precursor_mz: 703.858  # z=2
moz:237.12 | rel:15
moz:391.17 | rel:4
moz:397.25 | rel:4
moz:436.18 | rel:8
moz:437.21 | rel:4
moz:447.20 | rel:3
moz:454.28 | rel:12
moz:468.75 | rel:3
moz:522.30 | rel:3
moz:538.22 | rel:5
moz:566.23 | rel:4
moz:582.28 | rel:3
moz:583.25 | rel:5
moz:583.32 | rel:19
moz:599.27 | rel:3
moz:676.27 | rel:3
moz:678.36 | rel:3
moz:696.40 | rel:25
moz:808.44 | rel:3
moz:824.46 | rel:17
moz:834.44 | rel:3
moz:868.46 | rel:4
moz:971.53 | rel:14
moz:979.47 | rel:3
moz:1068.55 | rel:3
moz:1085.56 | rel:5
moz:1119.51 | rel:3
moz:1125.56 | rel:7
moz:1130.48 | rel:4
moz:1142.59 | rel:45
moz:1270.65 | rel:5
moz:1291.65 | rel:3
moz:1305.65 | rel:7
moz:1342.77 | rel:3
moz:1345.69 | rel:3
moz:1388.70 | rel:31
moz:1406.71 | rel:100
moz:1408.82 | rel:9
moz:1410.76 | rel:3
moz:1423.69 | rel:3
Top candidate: TYGNFQLEGHLK - 99%
Mods: none | Formula: C64H95N17O19 | Explained intensity: 49% | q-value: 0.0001 | Protein: Presequence protease, mitochondrial (Pitrm1, Q8K411) | Cleavage: one end was not made by the enzyme | Residues whose order the peaks leave open: H10-K12
Matched peaks:
237.12 a2
397.25 y3
436.18 b4
437.21 internal LEGH
447.20 internal GNFQ
454.28 y4
583.25 b5
583.32 y5
696.40 y6
824.46 y7
971.53 y8
1068.55 y9-NH3
1085.56 y9
1125.56 y10-NH3
1130.48 b10-NH3
1142.59 y10
1305.65 y11

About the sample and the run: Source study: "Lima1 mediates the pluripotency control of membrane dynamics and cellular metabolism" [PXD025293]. Sample species: Mus musculus. Experimental condition: treatment: proximity-dependent biotinylation of Lima1 interactors; extract: anti-biotin antibody enrichment of biotinylated peptides. Proteins were digested with trypsin. The mass spectrometer used for acquisition was timsTOF Pro. Fragment peaks have been charge-reduced to 1+ wherever their charge could be determined.